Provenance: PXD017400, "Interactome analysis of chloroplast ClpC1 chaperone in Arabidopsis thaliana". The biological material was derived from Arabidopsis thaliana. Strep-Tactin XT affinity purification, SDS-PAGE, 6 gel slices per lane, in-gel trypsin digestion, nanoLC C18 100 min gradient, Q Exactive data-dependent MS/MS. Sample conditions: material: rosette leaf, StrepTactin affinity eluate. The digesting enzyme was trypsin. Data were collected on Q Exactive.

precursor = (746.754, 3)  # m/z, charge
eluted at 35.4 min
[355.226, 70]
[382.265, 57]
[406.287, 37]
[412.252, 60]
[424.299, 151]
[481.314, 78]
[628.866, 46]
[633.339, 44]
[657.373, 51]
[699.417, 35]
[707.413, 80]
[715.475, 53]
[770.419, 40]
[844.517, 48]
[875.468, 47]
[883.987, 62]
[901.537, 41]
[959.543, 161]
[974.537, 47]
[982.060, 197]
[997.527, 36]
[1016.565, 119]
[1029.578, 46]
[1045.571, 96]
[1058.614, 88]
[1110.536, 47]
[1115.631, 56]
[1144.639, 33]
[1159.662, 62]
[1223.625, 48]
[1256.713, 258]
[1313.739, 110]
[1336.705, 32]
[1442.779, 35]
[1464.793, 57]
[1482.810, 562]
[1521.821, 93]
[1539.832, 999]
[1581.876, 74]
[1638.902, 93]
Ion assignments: {"y6": 715.475, "y7": 844.517, "y8": 959.543, "y9": 1058.614, "y10": 1159.662, "y11": 1256.713, "y11^2": 628.866, "y12": 1442.779, "y13": 1539.832, "y13^2": 770.419, "y14": 1638.902, "y17^2": 982.060, "b6": 699.417, "y13-H2O": 1521.821, "PVKVPE(+57.02) internal": 707.413}
Call: FQPVKVPE(+57.02)PTVDETIQILK
Conf.: leaning, 70%
Other candidates: another sequence or form, doubtful, 30%
Measured neutral mass: 2237.240 Da